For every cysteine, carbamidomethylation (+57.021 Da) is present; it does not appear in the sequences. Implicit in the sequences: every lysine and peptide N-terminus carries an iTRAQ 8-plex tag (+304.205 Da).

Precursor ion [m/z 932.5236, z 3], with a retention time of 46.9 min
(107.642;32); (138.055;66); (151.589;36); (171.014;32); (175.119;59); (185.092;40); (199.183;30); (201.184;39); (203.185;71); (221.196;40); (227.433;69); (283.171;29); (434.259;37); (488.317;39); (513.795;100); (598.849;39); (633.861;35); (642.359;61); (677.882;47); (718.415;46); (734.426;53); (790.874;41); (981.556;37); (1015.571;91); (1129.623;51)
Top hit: unidentified

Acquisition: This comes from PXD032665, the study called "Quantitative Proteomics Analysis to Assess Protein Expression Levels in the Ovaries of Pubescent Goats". The material is from Capra hircus. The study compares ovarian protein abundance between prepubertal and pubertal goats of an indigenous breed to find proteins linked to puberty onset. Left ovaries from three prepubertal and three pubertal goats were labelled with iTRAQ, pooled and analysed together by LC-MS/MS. Sample details: strain: Anhui white goat; material: ovary; itraq mix: prepubertal and pubertal ovaries. Proteins were subjected to digestion with trypsin. Data acquired on Q Exactive HF.